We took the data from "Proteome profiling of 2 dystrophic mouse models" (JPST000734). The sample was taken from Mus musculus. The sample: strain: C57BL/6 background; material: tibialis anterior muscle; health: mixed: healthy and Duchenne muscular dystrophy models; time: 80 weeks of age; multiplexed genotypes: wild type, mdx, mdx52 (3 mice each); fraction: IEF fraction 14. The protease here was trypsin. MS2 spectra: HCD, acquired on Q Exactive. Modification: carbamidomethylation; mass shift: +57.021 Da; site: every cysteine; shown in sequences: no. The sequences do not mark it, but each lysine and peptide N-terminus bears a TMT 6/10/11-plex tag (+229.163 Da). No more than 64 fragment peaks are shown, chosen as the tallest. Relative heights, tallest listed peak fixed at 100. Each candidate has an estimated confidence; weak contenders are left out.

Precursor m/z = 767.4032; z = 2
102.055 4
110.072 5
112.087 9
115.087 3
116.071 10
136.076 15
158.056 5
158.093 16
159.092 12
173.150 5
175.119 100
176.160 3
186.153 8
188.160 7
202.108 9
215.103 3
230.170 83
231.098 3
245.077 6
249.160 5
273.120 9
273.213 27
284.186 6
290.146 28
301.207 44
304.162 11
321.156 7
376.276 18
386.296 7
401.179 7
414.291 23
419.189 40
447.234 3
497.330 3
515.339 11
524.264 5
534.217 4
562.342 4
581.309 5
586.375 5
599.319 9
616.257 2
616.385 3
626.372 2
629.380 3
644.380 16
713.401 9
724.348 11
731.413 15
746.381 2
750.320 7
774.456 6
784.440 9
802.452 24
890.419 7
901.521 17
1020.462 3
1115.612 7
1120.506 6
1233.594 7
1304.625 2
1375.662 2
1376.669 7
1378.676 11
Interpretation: ALTESAVVDEDR
Conf.: 99%
Also possible: nothing close
Formula: C61[13C]4H109N16[15N]O25
Calculated mass: 1532.7885 Da
Precursor mass error: +2.2 ppm
Backbone bonds with an ion: 11 of 11
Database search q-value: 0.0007
Protein: Protein SERAC1 (Serac1, Q3U213)
Taxon: Mus musculus
Observed mass: 1532.792 Da
Peak labels: 102.055 [imm(E)], 112.087 [imm(R-NH3)], 158.093 [y1-NH3], 175.119 [y1], 215.103 [internal VD], 230.170 [cleaved tag], 231.098 [internal TE], 245.077 [internal DE], 273.120 [y2-NH3], 273.213 [a1], 290.146 [y2], 301.207 [b1], 386.296 [a2], 401.179 [y3-H2O], 414.291 [b2], 419.189 [y3], 497.330 [b3-H2O], 515.339 [b3], 534.217 [y4], 616.257 [y5-NH3], 616.385 [a4], 626.372 [b4-H2O], 644.380 [b4], 713.401 [b5-H2O], 731.413 [b5], 774.456 [a6], 784.440 [b6-H2O], 802.452 [b6], 890.419 [y8], 901.521 [b7], 1115.612 [b9], 1120.506 [y10], 1233.594 [y11]